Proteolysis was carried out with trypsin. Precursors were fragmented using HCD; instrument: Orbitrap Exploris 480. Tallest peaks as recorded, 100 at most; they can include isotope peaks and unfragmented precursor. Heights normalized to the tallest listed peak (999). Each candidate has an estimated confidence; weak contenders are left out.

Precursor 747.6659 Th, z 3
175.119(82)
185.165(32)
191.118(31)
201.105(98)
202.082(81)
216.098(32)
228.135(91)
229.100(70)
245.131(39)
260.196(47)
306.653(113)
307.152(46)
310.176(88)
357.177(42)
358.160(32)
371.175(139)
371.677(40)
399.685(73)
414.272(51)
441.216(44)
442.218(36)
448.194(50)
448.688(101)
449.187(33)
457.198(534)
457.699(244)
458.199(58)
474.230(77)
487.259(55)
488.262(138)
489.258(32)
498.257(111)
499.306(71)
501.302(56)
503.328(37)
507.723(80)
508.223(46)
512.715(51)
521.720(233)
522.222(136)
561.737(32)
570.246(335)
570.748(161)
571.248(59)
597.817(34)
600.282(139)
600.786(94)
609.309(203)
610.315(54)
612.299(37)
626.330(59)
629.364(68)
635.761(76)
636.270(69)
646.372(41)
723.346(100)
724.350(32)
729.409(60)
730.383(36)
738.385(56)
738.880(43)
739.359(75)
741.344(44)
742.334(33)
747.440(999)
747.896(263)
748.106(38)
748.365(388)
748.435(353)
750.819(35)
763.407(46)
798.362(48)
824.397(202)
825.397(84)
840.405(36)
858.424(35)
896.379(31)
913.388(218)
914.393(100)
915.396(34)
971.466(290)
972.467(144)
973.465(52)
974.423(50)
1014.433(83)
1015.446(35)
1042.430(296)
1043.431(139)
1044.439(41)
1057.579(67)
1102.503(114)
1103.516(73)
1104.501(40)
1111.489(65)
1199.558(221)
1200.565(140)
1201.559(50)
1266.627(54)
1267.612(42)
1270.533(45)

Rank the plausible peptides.
RFGHNEGDEPMFTNPAMYK
Confidence: confident

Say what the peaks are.
310.176,y2
441.216,y3
609.309,y5
723.346,y6
824.397,y7
971.466,y8
1102.503,y9
1199.558,y10
600.282,y10 2+
498.257,b4
612.299,b5
306.653,b5 2+
741.344,b6
371.175,b6 2+
798.362,b7
399.685,b7 2+
913.388,b8
457.198,b8 2+
1042.430,b9
521.720,b9 2+
570.246,b10 2+
1270.533,b11
635.761,b11 2+
448.194,b8-H2O 2+
448.688,b8-NH3 2+
512.715,b9-H2O 2+
561.737,b10-NH3 2+
1014.433,a9
201.105,internal PM-CO
216.098,internal TN
229.100,internal PM
307.152,b5 2+ isotope
371.677,b6 2+ isotope
449.187,b8-NH3 2+ isotope
457.699,b8 2+ isotope
458.199,b8 2+ 2nd isotope
522.222,b9 2+ isotope
570.748,b10 2+ isotope
571.248,b10 2+ 2nd isotope
600.786,y10 2+ isotope
610.315,y5 isotope
724.350,y6 isotope
825.397,y7 isotope
914.393,b8 isotope
915.396,b8 2nd isotope
972.467,y8 isotope
973.465,y8 2nd isotope
1043.431,b9 isotope
1044.439,b9 2nd isotope
1103.516,y9 isotope
1200.565,y10 isotope
1201.559,y10 2nd isotope

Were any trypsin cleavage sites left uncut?
Number missed: 1, directly after R1.

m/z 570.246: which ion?
For m/z 570.246, the assignment is b10 2+: the first 10 residues (RFGHNEGDEP), charge 2+.